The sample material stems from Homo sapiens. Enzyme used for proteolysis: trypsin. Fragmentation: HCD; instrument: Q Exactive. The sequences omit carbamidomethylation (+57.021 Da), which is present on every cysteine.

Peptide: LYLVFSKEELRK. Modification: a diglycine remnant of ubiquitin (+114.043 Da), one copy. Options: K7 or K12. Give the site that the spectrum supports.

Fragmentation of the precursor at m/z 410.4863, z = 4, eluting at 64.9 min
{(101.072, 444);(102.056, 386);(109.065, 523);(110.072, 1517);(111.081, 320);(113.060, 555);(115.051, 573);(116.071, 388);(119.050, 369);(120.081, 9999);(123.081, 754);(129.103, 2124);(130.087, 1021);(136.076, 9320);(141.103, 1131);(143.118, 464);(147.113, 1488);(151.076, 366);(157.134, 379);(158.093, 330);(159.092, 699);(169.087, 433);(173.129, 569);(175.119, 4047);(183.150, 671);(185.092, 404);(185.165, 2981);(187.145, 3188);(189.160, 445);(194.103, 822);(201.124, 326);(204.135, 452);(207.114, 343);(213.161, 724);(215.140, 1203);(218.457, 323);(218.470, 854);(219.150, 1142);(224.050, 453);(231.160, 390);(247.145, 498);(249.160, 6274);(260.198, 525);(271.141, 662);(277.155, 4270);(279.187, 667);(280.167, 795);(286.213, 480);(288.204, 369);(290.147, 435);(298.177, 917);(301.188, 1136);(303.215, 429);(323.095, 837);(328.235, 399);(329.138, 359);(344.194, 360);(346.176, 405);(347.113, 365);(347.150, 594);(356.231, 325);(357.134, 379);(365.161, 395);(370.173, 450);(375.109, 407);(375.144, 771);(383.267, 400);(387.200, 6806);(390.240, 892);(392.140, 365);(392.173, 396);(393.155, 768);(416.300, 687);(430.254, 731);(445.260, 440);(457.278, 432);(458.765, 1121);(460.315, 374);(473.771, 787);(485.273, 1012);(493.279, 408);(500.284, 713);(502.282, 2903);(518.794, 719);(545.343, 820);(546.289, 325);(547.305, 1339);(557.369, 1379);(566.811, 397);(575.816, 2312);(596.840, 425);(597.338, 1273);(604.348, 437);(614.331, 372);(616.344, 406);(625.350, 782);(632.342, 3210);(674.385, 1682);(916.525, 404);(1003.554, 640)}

K7 accounts for y1 at 147.113, y4 at 545.343 and y5 at 674.385, which K12 cannot do. Position of the modification: K7. Written out: LYLVFSK(+114.04)EELRK.

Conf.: 0.99
Annotation: 102.056 [immonium E], 120.081 [immonium F], 129.103 [y1-18], 130.087 [y1-17], 136.076 [immonium Y], 147.113 [y1], 185.165 [internal LV-28], 213.161 [internal LV], 219.150 [internal VF-28], 247.145 [internal VF], 249.160 [a2], 277.155 [b2], 303.215 [y2], 390.240 [b3], 416.300 [y3], 458.765 [y6^2], 493.279 [y7-18^2], 502.282 [y7^2], 545.343 [y4], 566.811 [y8-18^2], 575.816 [y8^2], 616.344 [y9-18^2], 625.350 [y9^2], 674.385 [y5], 916.525 [y6], 1003.554 [y7]